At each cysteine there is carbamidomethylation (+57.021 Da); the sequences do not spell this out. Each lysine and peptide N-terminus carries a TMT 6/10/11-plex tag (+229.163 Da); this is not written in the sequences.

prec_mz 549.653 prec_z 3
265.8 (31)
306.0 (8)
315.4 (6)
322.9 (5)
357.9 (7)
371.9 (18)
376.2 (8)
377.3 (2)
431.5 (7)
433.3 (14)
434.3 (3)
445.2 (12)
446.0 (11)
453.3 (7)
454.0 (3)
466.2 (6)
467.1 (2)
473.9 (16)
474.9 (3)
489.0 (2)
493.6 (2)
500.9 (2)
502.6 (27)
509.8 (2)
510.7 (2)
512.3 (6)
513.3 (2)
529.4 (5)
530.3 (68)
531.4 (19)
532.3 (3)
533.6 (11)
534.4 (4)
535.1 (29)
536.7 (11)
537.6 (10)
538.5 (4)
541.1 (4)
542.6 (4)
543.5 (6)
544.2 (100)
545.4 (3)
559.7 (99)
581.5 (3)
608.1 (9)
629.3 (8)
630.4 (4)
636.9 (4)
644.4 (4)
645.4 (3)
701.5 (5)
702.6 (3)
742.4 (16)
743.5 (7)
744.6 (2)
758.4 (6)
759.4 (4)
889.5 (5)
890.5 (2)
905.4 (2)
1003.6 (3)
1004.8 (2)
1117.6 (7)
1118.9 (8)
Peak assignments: 376.2 is y1 +K | 433.3 is y2 +G | 530.3 is y3 +P | 265.8 is y3++ | 644.4 is y4 +N | 701.5 is y5 +G | 758.4 is y6 +G | 905.4 is y7 +F | 453.3 is y7++ | 509.8 is y8++ +L | 466.2 is b2 +VH | 629.3 is b3 +Y | 742.4 is b4 +L | 371.9 is b4++ | 889.5 is b5 +F | 445.2 is b5++ | 473.9 is b6++ +G | 1003.6 is b7 +G | 502.6 is b7++ | 1117.6 is b8 +N | 559.7 is b8++ | 608.1 is b9++ +P | 377.3 is y1 isotope | 434.3 is y2 isotope | 467.1 is b2 isotope | 531.4 is y3 isotope | 630.4 is b3 isotope | 702.6 is y5 isotope | 743.5 is b4 isotope | 759.4 is y6 isotope | 890.5 is b5 isotope
Top candidate: VHYLFGGNPGK
Chance of being right: 99%
Molecular formula: C72[13C]8H121N17[15N]2O18; Theoretical neutral mass: 1645.9346 Da; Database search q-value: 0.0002; Source protein: Muskelin (MKLN1, Q9UL63); Organism: Homo sapiens; Residues the ladder does not order: V1-H2

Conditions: Organism: Homo sapiens. Recorded for this sample: material: cell line lysate. enzyme=trypsin. Run on Orbitrap Fusion, fragmented with CID. The fragment scans are low resolution (about ±0.5 m/z).